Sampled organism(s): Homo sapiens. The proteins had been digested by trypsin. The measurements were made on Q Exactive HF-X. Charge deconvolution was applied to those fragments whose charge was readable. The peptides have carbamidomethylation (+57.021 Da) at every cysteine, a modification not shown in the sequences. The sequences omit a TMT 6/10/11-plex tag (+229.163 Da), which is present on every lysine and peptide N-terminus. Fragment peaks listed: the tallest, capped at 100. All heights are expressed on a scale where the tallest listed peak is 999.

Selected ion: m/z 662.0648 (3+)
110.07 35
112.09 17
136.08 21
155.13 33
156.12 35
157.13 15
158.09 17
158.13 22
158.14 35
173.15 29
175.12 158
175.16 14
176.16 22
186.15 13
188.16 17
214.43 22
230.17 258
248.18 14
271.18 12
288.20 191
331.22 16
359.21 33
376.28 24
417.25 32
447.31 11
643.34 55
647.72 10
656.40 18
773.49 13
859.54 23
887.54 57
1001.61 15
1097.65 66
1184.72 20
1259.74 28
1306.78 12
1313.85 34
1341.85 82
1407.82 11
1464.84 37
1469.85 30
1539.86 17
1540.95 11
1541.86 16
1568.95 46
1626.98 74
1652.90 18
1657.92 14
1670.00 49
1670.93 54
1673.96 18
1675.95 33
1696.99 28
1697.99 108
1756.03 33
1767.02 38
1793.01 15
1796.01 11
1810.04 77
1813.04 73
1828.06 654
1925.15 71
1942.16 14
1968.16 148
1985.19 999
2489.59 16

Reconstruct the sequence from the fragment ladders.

Neutral mass 1983.173 Da (precursor m/z 662.0648, 3+).

y series, read from the C-terminus, starting from water plus a proton (19.018):
y1 175.12: +156.10 = R
y2 288.20: +113.08 = L/I
y3 417.25: +129.05 = E
y5 643.34: +226.09 = maybe E + P; order not shown
y7 1097.65: +454.31 = maybe K(+229.16) + P; order not shown
y9 1568.95: +471.30 = maybe K(+229.16) + N; order not shown
Last y ion to whole peptide (MH+): 415.23 = maybe W, or A + D, or E + G, after taking off the terminal +229.16; order not shown

b ions read from the N-terminal end; the starting point is a proton (1.007):
b1 359.21: +358.20 = E with the terminal +229.16
b3 773.49: +414.28 = maybe G + K(+229.16); order not shown
b4 887.54: +114.05 = N
b6 1341.85: +454.31 = maybe K(+229.16) + P; order not shown
b(n) 1696.99: +355.14 = a gap (residues unknown)
From the last b ion up to MH+ less water: 269.18 = maybe L/I + R; order not shown

Across the two ladders, b 359.21 to the complement of y 1568.95: 57.03 = G
Across the two ladders, b 773.49 to the complement of y 1568.95: 357.25 = K(+229.16)

Sequence with mass gaps: EGKN[gap 454.31][gap 226.09]ELR. L is written for L/I.

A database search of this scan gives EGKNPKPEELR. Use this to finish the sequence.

454.31: PK[+229.1629], 454.311 by calculation
226.09: PE, 226.095 by calculation
Whole peptide: calculated 1983.172 Da, measured 1983.173.

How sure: 99%
Peak assignments: {"112.09": "R-NH3 immonium", "158.09": "y1-NH3", "175.12": "y1", "230.17": "tag ion", "271.18": "y2-NH3", "288.20": "y2", "331.22": "a1", "359.21": "b1", "417.25": "y3", "643.34": "y5", "656.40": "precursor-NH3+++", "773.49": "b3", "859.54": "a4", "887.54": "b4", "1097.65": "y7", "1313.85": "a6", "1341.85": "b6", "1568.95": "y9", "1696.99": "b9"}